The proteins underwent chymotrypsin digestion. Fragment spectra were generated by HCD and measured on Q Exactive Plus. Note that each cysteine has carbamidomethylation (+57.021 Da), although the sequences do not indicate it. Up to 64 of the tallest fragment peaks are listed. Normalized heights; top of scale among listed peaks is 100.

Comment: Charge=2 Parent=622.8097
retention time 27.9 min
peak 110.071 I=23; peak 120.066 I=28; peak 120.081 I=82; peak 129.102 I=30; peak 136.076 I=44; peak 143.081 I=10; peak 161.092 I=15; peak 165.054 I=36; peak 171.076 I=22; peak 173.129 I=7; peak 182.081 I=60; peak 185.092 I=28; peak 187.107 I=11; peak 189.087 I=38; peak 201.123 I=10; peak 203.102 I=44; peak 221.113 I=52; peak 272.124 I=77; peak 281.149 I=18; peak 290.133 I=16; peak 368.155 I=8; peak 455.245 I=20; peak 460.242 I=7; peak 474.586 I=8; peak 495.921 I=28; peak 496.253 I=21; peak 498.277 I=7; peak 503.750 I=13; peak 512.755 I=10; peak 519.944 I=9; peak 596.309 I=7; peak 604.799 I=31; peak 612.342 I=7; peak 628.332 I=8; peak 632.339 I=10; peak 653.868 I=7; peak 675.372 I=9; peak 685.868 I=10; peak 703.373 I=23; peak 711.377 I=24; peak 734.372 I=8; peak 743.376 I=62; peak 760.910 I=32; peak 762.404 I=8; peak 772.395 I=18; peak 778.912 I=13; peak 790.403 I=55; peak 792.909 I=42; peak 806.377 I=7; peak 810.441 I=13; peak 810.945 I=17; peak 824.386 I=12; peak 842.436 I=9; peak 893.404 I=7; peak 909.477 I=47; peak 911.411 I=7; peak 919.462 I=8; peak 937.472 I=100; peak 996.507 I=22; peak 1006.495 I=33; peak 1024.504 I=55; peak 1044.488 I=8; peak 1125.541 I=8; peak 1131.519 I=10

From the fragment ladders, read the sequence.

Converting the precursor at m/z 622.8097 (2+) to neutral mass gives 1243.605 Da.

y ions read from the C-terminal end; the starting point is water plus a proton (19.018):
y1 120.066: +101.048 = T
y2 221.113: +101.047 = T
y? 1044.488: +823.375 = a gap of unknown composition
y? 1131.519: +87.031 = S
MH+ - last y ion: 113.09 = L/I

b fragments, read from the N-terminus, starting with one proton (1.007):
b2 201.123: +200.116 = possibly L/I + S, or T + V
b? 632.339: +431.216 = a gap of unknown composition
b? 703.373: +71.034 = A
b? 790.403: +87.030 = S
b? 937.472: +147.069 = F
b? 1024.504: +87.032 = S
b? 1125.541: +101.037 = T
Spacing between the final b ion and MH+ minus water: 101.06 = T

Sequence with mass gaps: LS[gap 431.216]ASFSTT. Mass does not tell L from I, so L stands for either.

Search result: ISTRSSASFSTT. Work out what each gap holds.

Gap 431.216 -> TRSS (431.213)
Calculated mass 1243.604 Da; observed 1243.605 Da.

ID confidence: 99%
Marked peaks: b9 at 937.472, immonium F at 120.081, b8 at 790.403, b10 at 1024.504, y2 at 221.113, a9 at 909.477, y2-H2O at 203.102, b10-H2O at 1006.495, y1 at 120.066, b7 at 703.373, a10 at 996.507, b8-H2O at 772.395, y3-H2O at 290.133, b10-H2O^2 at 503.750, b2 at 201.123, y11 at 1131.519, b6 at 632.339, b10^2 at 512.755, b11 at 1125.541, b9-H2O at 919.462, y10 at 1044.488, a2 at 173.129